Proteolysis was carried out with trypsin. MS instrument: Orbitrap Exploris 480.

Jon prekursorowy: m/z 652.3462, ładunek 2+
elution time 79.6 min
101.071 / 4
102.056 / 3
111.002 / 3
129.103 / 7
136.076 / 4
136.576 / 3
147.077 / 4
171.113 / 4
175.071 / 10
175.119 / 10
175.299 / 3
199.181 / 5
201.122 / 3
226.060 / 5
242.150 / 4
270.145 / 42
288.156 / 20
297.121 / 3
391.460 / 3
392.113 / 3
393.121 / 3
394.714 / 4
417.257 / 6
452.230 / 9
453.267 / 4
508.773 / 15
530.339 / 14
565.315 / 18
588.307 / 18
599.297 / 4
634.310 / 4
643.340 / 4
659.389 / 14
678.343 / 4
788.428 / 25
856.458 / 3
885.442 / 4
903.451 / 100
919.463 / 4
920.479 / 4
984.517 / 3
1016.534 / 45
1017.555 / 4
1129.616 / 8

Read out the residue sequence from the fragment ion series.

The precursor is at m/z 652.3462, its charge is 2+, and its neutral mass is 1302.678 Da.

Start at 19.018 (water plus a proton) and follow the y series from the C-terminus:
y1 175.119: +156.101 = R
y3 417.257: +242.138 = a gap (could be E + L/I, or K + N, in either order)
y4 530.339: +113.082 = L/I
y5 659.389: +129.050 = E
y6 788.428: +129.039 = E
y7 903.451: +115.023 = D
y8 1016.534: +113.083 = L/I
y9 1129.616: +113.082 = L/I
Mass difference, last y ion to MH+: 174.07 = maybe S + S

For the b series, read from the N-terminus and start from a proton (1.007):
b2 175.071: +174.064 = maybe S + S
b3 288.156: +113.085 = L/I

So far the sequence reads (174.064 Da)LLDEEL(242.138 Da)R, with masses in place of the unread parts. L is written for L/I.

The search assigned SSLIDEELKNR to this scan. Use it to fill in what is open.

Gap 174.064 -> SS (174.064)
Gap 242.138 -> KN (242.138)
Total: 1302.678 Da calculated, 1302.678 Da from the precursor.

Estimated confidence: confident, 99%
Interpreted peaks: 102.056 is imm(E) | 147.077 is a2 | 175.071 is b2 | 175.119 is y1 | 201.122 is int(SL) | 270.145 is b3-18 | 288.156 is b3 | 394.714 is y6^2 | 417.257 is y3 | 452.230 is y7^2 | 508.773 is y8^2 | 530.339 is y4 | 565.315 is y9^2 | 643.340 is p-18^2 | 659.389 is y5 | 788.428 is y6 | 885.442 is y7-18 | 903.451 is y7 | 1016.534 is y8 | 1129.616 is y9